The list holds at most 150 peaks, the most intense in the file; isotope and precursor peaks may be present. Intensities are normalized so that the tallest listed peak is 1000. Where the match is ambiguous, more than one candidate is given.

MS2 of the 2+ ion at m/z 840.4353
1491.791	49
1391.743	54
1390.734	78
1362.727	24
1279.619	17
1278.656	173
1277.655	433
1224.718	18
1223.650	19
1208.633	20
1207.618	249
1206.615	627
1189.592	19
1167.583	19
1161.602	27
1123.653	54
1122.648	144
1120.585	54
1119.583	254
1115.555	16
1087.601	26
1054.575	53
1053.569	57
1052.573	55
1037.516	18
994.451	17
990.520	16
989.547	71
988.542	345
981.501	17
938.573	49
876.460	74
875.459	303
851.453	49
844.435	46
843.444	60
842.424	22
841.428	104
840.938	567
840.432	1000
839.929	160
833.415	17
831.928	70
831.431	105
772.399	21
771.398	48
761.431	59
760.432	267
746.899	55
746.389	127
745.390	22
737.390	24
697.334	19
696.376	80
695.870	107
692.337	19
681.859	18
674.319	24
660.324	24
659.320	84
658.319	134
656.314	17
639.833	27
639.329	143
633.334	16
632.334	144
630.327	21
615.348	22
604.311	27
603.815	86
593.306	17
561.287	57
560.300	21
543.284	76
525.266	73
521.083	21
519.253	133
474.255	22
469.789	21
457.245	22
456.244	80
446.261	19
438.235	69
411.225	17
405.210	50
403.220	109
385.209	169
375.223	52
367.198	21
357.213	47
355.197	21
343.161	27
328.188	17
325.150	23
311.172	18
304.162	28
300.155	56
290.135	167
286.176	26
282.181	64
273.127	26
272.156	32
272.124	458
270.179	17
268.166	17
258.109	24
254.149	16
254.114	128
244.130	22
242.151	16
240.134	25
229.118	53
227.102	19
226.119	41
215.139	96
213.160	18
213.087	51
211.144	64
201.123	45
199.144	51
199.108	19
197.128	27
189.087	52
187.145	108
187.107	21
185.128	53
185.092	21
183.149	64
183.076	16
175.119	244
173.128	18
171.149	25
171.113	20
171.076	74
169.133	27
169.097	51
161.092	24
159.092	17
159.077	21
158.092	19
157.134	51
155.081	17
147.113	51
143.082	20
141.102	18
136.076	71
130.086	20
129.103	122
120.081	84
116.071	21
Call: STTLASMIDKINTER 99%
Modifications: none
Theoretical neutral mass: 1678.8560 Da
Precursor mass error: +0.0 ppm
Share of listed intensity explained: 72%
Cleavages seen: 13 of 14
Measured neutral mass: 1678.856 Da
Residues whose order the peaks leave open: S1-T2
Explained peaks:
ion	m/z
LA-CO internal	157.134
y1-NH3	158.092
AS internal	159.077
a2	161.092
b2-H2O	171.076
y1	175.119
LA internal	185.128
TL-CO internal	187.145
b2	189.087
TL-H2O internal	197.128
ID-CO internal	201.123
TL internal	215.139
ID internal	229.118
DK internal	244.130
TLA-H2O internal	268.166
b3-H2O	272.124
b3-H2O isotope	273.127
TLA internal	286.176
b3	290.135
y2	304.162
IDK internal	357.213
a4	375.223
b4-H2O	385.209
b4	403.220
y3	405.210
y7²⁺	438.235
a5	446.261
b5-H2O	456.244
b5-H2O isotope	457.245
b5	474.255
y4	519.253
b6-H2O	543.284
y9²⁺	560.300
b6	561.287
y10²⁺	603.815
y11-H2O²⁺	630.327
y5	632.334
y5 isotope	633.334
y11²⁺	639.329
y11²⁺ isotope	639.833
b7-H2O	674.319
b7	692.337
y12²⁺	695.870
y12²⁺ isotope	696.376
y13-H2O²⁺	737.390
y13²⁺	746.389
y6	760.432
y6 isotope	761.431
precursor-H2O²⁺	831.431
precursor-H2O²⁺ isotope	831.928
precursor²⁺	840.432
precursor²⁺ isotope	840.938
y7	875.459
y7 isotope	876.460
y8	988.542
y8 isotope	989.547
y9	1119.583
y9 isotope	1120.585
y10-NH3	1189.592
y10	1206.615
y10 isotope	1207.618
y11	1277.655
y11 isotope	1278.656
y12	1390.734
y12 isotope	1391.743
y13	1491.791
Likely also present: VVEETPSPILTPELR, charge 2, m/z 840.47; its peaks: b2 199.144, b3 328.188, y5 615.348, y8 938.573, y10 1122.648

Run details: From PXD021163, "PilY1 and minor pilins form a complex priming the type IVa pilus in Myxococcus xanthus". Source organism: Myxococcus xanthus DK 1622. Digest: trypsin. MS instrument: Q Exactive.